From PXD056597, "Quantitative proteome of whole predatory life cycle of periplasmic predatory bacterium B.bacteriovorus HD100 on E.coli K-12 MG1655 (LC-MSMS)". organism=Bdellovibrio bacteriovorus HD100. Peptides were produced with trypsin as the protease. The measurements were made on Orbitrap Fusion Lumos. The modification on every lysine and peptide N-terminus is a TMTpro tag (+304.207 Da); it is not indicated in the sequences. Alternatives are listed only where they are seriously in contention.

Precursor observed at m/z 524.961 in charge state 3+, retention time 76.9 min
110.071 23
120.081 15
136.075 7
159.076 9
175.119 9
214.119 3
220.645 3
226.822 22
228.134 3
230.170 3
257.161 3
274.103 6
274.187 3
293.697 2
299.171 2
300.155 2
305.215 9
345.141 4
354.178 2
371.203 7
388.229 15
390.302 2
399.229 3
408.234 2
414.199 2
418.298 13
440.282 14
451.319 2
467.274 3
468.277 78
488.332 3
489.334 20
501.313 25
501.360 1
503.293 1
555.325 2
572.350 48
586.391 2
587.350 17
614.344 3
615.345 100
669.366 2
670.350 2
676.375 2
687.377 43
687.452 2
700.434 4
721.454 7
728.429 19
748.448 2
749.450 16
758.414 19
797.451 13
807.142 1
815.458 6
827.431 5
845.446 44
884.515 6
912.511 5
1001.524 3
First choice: YFISADALNVR (0.99)
PTMs: only the fixed ones
Elemental formula: C66[13C]7H114N16[15N]2O20
Monoisotopic mass: 1571.8632 Da
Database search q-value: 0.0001
Source protein: YkuD domain-containing protein (Bd1176, Q6MNR2)
Protein positions: 57-67
Organism: Bdellovibrio bacteriovorus
Precursor neutral mass: 1571.861 Da
Explained peaks: 120.081 [imm(F)]; 136.075 [imm(Y)]; 159.076 [int SA]; 175.119 [y1]; 214.119 [int NV]; 228.134 [int LN]; 257.161 [y2-NH3]; 274.103 [int SAD]; 274.187 [y2]; 299.171 [int ALN]; 300.155 [int DAL]; 305.215 [intact tag]; 345.141 [int SADA]; 371.203 [y3-NH3]; 388.229 [y3]; 414.199 [int DALN]; 440.282 [a1]; 468.277 [b1]; 501.313 [y4]; 555.325 [y5-NH3]; 572.350 [y5]; 587.350 [a2]; 615.345 [b2]; 669.366 [y6-H2O]; 670.350 [y6-NH3]; 687.377 [y6]; 700.434 [a3]; 728.429 [b3]; 758.414 [y7]; 797.451 [b4-H2O]; 815.458 [b4]; 827.431 [y8-H2O]; 845.446 [y8]; 1001.524 [b6]